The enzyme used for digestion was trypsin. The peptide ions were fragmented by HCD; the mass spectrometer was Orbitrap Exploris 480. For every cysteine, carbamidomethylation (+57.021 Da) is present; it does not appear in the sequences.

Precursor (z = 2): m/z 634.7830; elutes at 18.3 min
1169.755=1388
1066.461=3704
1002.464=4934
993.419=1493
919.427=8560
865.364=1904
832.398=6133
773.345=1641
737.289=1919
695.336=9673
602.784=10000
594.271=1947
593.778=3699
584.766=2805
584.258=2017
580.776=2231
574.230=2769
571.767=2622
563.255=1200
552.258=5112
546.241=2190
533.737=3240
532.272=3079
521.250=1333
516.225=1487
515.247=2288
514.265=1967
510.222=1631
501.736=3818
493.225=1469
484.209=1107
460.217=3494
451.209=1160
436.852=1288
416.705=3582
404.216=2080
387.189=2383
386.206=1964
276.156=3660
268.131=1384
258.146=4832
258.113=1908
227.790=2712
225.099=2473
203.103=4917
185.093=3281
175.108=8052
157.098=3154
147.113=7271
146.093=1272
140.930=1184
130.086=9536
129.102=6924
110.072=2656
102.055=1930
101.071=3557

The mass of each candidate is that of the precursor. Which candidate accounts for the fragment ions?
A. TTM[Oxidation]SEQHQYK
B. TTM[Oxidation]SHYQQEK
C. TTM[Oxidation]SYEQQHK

B
Totals of matched b and y ions: 9 for A, 17 for B and 9 for C.

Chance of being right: 0.99
Interpreted peaks: 147.11 [y1]; 276.16 [y2]; 404.22 [y3]; 532.27 [y4]; 695.34 [y5]; 832.40 [y6]; 416.71 [y6 2+]; 919.43 [y7]; 460.22 [y7 2+]; 1066.46 [y8]; 533.74 [y8 2+]; 584.26 [y9 2+]; 203.10 [b2]; 574.23 [b5]; 737.29 [b6]; 865.36 [b7]; 993.42 [b8]; 129.10 [y1-H2O]; 130.09 [y1-NH3]; 258.15 [y2-H2O]; 386.21 [y3-H2O]; 387.19 [y3-NH3]; 514.27 [y4-H2O]; 515.25 [y4-NH3]; 451.21 [y7-H2O 2+]; 1002.46 [y8-CH4SO]; 501.74 [y8-CH4SO 2+]; 552.26 [y9-CH4SO 2+]; 185.09 [b2-H2O]; 175.11 [a2]; 602.78 [parent-CH4SO 2+]; 225.10 [int SH]; 101.07 [immonium Q]; 102.06 [immonium E]; 110.07 [immonium H]